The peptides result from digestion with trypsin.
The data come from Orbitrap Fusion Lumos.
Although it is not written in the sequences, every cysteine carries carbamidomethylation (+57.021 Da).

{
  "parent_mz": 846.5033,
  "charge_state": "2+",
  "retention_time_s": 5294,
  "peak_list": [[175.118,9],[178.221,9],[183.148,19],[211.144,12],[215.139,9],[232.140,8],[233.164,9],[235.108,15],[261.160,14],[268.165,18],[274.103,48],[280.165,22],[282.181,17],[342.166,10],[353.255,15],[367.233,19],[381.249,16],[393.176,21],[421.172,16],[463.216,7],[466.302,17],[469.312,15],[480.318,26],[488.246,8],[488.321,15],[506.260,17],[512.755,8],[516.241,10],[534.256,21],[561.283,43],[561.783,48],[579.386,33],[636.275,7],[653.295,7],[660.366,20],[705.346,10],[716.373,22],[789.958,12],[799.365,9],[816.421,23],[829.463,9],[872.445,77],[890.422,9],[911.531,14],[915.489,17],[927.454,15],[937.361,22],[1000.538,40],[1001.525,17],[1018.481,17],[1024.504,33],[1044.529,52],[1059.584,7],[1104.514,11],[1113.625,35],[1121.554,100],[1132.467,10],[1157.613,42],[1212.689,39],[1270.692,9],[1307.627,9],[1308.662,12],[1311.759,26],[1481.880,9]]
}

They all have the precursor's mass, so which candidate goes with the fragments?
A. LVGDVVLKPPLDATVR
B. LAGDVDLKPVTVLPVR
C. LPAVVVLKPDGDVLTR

C = LPAVVVLKPDGDVLTR. Matches among the b and y ions: 2 for A, 2 for B and 14 for C.

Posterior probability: 0.99
Ions assigned: 175.12 y1, 183.15 a2, 211.14 b2, 268.17 PAV internal, 282.18 b3, 353.26 a4, 367.23 PAVV internal, 381.25 b4, 466.30 PAVVV internal, 480.32 b5, 488.32 y4, 579.39 b6, 660.37 y6, 789.96 y15^2, 872.45 y8, 1000.54 y9, 1113.63 y10, 1212.69 y11, 1311.76 y12